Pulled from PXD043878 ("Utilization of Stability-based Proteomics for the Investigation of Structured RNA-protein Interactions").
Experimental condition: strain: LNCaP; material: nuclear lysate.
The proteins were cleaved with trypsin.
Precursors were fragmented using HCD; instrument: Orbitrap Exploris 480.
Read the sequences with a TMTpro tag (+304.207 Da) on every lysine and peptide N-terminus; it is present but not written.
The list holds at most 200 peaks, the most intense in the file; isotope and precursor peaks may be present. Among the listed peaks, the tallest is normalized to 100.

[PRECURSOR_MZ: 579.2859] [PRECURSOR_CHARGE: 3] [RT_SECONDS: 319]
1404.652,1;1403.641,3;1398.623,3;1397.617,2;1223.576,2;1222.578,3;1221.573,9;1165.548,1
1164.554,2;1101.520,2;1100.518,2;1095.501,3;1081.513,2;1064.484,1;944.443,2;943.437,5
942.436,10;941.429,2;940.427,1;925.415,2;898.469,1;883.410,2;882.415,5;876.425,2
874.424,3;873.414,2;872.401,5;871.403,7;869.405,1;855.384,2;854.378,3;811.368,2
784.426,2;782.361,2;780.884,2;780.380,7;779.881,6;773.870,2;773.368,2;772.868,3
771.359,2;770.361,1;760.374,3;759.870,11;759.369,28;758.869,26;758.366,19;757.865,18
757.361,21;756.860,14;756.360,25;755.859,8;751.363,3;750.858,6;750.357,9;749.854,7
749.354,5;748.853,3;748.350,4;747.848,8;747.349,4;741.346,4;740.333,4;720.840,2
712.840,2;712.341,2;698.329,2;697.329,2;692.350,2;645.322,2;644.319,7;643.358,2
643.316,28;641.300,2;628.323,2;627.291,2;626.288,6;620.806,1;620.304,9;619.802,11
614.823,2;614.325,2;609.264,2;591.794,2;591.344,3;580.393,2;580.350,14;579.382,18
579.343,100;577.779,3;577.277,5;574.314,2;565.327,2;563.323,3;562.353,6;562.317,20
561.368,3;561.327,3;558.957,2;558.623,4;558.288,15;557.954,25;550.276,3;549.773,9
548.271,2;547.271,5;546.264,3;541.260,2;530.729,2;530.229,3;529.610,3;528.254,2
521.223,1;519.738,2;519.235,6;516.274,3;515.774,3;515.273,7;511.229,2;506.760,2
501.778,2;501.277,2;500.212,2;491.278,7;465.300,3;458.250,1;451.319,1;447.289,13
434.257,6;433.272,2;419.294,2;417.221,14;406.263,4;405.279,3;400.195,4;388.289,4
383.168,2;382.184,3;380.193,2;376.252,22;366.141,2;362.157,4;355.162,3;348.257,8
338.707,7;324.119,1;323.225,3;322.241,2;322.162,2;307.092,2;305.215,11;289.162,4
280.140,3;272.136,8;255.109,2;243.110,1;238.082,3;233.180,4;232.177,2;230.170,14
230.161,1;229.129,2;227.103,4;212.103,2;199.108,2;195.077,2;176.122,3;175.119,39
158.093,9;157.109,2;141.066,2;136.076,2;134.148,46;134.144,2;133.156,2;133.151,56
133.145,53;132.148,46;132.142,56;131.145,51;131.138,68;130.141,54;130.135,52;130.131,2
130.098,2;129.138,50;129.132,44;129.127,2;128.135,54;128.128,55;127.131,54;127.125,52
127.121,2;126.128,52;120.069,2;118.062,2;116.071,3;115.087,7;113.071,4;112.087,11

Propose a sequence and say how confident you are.
EGM[+15.9949]RANNPEQNR (confidence 99%)

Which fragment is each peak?
immonium R-NH3 = 112.087, reporter ion = 126.128, reporter ion = 127.121, reporter ion = 127.125, reporter ion = 127.131, reporter ion = 128.128, reporter ion = 128.135, reporter ion = 129.127, reporter ion = 129.132, reporter ion = 129.138, reporter ion = 130.131, reporter ion = 130.135, reporter ion = 130.141, reporter ion = 131.138, reporter ion = 131.145, reporter ion = 132.142, reporter ion = 132.148, reporter ion = 133.145, reporter ion = 133.151, reporter ion = 133.156, reporter ion = 134.144, reporter ion = 134.148, y1-H2O = 157.109, y1-NH3 = 158.093, y1 = 175.119, y1 iso1 = 176.122, y2-NH3 = 272.136, y2 = 289.162, intact tag = 305.215, y5++ = 322.162, PEQ internal = 355.162, y3-NH3 = 400.195, a1 = 406.263, y3 = 417.221, b1 = 434.257, b2 = 491.278, y4-H2O = 528.254, y9-NH3++ = 541.260, y4 = 546.264, b7++ = 547.271, y9++ = 549.773, y9++ iso1 = 550.276, prec-CH4SO+++ = 557.954, prec-CH4SO+++ iso1 = 558.288, prec-CH4SO+++ iso2 = 558.623, prec-CH4SO+++ iso3 = 558.957, b3-CH4SO = 574.314, y5-NH3 = 626.288, y5-NH3 iso1 = 627.291, y5 = 643.316, y5 iso1 = 644.319, y5 iso2 = 645.322, y6-NH3 = 740.333, y7-NH3 = 854.378, y7-NH3 iso1 = 855.384, y7 = 871.403, y7 iso1 = 872.401, y8-NH3 = 925.415, y8 = 942.436, y8 iso1 = 943.437, y8 iso2 = 944.443, y9-NH3 = 1081.513

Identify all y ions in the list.
y1, y2, y3, y4, y5, y7, y8 and y9.